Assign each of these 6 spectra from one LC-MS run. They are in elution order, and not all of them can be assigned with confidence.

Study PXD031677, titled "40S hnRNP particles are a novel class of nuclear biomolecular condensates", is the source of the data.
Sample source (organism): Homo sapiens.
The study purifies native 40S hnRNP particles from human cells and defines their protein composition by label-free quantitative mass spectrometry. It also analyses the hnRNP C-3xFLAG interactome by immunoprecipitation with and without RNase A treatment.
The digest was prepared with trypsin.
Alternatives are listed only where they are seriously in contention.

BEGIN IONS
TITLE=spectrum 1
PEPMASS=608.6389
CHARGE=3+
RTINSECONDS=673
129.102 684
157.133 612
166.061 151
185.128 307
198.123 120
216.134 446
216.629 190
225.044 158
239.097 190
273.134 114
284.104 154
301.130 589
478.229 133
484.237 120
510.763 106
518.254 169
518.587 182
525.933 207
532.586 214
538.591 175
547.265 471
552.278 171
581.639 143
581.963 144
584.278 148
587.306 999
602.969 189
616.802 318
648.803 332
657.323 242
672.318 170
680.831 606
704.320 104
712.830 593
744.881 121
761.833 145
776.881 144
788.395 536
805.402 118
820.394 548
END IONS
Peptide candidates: {"ALSKQEM(ox)ASASSSQR(me)GR": 0.30}
Matched peaks: 510.763 is y10++, 584.278 is y11++ +M(ox), 648.803 is y12++ +E, 712.830 is y13++ +Q, 776.881 is y14++ +K, 518.254 is y14+++, 820.394 is y15++ +S, 547.265 is y15+++, 185.128 is b2+ +AL, 552.278 is y11-CH4SO++, 616.802 is y12-CH4SO++, 680.831 is y13-CH4SO++, 704.320 is y13-NH3++, 744.881 is y14-CH4SO++, 788.395 is y15-CH4SO++, 157.133 is a2+, 587.306 is prec-CH4SO+++, 602.969 is prec-NH3+++, 518.587 is y14+++ M+1

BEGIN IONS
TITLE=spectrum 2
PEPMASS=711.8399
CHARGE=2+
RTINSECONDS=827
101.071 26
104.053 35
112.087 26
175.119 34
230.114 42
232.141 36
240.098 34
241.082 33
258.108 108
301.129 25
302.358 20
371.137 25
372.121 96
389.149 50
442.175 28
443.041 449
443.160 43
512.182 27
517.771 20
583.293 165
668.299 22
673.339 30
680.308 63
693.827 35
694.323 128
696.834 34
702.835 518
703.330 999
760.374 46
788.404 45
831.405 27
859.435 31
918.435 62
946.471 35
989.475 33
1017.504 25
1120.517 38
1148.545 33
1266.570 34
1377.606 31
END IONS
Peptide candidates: no reliable match

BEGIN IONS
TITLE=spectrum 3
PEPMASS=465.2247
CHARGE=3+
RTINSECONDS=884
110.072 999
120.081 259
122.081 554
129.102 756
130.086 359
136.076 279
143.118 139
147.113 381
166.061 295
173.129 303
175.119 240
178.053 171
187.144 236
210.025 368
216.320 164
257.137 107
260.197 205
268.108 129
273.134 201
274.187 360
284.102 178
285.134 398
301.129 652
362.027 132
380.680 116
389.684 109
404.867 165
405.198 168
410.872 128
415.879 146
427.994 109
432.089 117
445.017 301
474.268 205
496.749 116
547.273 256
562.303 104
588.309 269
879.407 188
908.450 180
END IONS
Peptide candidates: {"YHTIN(-nh3)GHNAEVR": 0.70}
Matched peaks: 175.119 is y1+ +R, 274.187 is y2+ +V, 474.268 is y4+ +AE, 588.309 is y5+ +N, 879.407 is y8+ +N(-nh3)GH, 496.749 is y9++ +I, 547.273 is y10++ +T, 410.872 is y11+++ +H, 301.129 is b2+ +YH, 273.134 is a2+, 110.072 is imm H, 136.076 is imm Y

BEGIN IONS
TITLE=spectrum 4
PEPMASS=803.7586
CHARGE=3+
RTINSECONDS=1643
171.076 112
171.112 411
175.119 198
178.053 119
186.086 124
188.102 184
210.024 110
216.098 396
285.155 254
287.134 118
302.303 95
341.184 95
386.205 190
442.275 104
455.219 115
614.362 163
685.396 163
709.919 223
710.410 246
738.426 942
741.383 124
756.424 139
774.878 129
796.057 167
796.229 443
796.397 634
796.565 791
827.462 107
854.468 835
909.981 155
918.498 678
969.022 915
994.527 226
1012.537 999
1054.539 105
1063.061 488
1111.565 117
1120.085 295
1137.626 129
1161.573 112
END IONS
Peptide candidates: {"VANTSTQTMGPR(me2)PAAAAAAATPAVR": 0.85}
Formula: C101H173N33O33S; Calculated monoisotopic mass: 2408.2594 Da; Bond coverage: 15 of 24
Matched peaks: 175.119 is y1+ +R, 442.275 is y4+ +PAV, 614.362 is y6+ +AT, 685.396 is y7+ +A, 756.424 is y8+ +A, 827.462 is y9+ +A, 1137.626 is y13+, 709.919 is y15++ +PR(me2), 738.426 is y16++ +G, 854.468 is y18++ +TM, 918.498 is y19++ +Q, 969.022 is y20++ +T, 1012.537 is y21++ +S, 1063.061 is y22++ +T, 1120.085 is y23++ +N, 171.112 is b2+ +VA, 285.155 is b3+ +N, 386.205 is b4+ +T, 909.981 is y19-NH3++, 1054.539 is y22-NH3++, 1111.565 is y23-NH3++, 455.219 is b5-H2O+, 186.086 is int. AN, 188.102 is int. NT-CO, 216.098 is int. NT, 287.134 is int. ANT, 341.184 is int. AATP

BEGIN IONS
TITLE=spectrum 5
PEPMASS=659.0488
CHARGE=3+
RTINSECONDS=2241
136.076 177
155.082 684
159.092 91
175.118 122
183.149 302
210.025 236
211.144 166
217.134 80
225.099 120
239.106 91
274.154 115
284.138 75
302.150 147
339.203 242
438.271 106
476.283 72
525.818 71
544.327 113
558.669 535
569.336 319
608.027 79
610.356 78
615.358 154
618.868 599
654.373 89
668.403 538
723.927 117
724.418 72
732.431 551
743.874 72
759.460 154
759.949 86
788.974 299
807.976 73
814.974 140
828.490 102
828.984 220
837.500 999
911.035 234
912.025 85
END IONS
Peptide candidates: {"GPFPLQVVSVGGPARGR(me2)PR": 0.40, "GPFPLQVVSVGGPAR(me2)GRPR": 0.40}
Matched peaks for the leading candidate: 175.118 is y1+ +R, 476.283 is y9++, 525.818 is y10++ +V, 569.336 is y11++ +S, 618.868 is y12++ +V, 668.403 is y13++ +V, 732.431 is y14++ +Q, 788.974 is y15++ +L, 558.669 is y16+++ +P, 911.035 is y17++ +F, 155.082 is b2+ +GP, 302.150 is b3+ +F, 610.356 is y12-NH3++, 828.490 is y16-H2O++, 828.984 is y16-NH3++, 284.138 is b3-H2O+, 274.154 is a3+, 183.149 is int. PL-CO, 211.144 is int. PL, 339.203 is int. PLQ, 438.271 is int. PLQV

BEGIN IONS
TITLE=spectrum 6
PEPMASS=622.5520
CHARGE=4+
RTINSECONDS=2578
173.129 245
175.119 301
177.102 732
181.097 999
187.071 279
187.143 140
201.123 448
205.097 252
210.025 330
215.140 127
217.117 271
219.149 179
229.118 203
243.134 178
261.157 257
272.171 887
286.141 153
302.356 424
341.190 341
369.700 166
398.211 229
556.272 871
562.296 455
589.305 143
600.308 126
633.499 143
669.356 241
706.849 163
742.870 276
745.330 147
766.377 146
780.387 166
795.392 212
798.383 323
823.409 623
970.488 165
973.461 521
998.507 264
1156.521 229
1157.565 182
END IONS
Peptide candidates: no reliable match